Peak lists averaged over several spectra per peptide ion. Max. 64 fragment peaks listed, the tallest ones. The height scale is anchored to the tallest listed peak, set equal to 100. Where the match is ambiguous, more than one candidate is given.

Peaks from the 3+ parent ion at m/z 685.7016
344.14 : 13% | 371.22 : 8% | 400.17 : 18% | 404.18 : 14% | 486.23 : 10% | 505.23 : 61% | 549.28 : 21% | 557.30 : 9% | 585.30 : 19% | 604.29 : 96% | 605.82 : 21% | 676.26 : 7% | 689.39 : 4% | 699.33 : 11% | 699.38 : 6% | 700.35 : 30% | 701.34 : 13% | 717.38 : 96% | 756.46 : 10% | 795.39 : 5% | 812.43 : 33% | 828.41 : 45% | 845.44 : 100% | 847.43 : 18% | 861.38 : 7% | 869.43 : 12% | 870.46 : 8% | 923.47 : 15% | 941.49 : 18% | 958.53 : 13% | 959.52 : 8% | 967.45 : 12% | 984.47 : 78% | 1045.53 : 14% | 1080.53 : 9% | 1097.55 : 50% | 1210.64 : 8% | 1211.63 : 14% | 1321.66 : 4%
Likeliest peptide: PGALM(+15.99)VNIGDLLQLVTNDR (prob. 99%)
Modified residues: oxidation on M5 | Elemental formula: C88H151N25O29S | Calculated monoisotopic mass: 2054.0830 Da | Matched intensity: 81% | Bonds covered: 12 of 18 | Taxon: Zea mays | Order taken from the database: P1-M5, N17-R19
Ion assignments:
344.14 : 13% "n/a" | 371.22 : 8% "n/a" | 400.17 : 18% "n/a" | 404.18 : 14% "y3" | 486.23 : 10% "b5" | 505.23 : 61% "y4" | 549.28 : 21% "n/a" | 557.30 : 9% "a6" | 585.30 : 19% "b6" | 604.29 : 96% "y5" | 605.82 : 21% "n/a" | 676.26 : 7% "n/a" | 689.39 : 4% "n/a" | 699.33 : 11% "b7" | 699.38 : 6% "y6-H2O" | 700.35 : 30% "y6-NH3" | 701.34 : 13% "y6-NH3 iso1" | 717.38 : 96% "y6" | 756.46 : 10% "n/a" | 795.39 : 5% "b8-NH3" | 812.43 : 33% "b8" | 828.41 : 45% "y7-NH3" | 845.44 : 100% "y7" | 847.43 : 18% "n/a" | 861.38 : 7% "n/a" | 869.43 : 12% "b9" | 870.46 : 8% "n/a" | 923.47 : 15% "n/a" | 941.49 : 18% "y8-NH3" | 958.53 : 13% "y8" | 959.52 : 8% "y8 iso1" | 967.45 : 12% "b10-NH3" | 984.47 : 78% "b10" | 1045.53 : 14% "n/a" | 1080.53 : 9% "b11-NH3" | 1097.55 : 50% "b11" | 1210.64 : 8% "b12" | 1211.63 : 14% "n/a" | 1321.66 : 4% "b13-NH3"

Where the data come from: Source organism: Zea mays. The method of fragmentation was CID.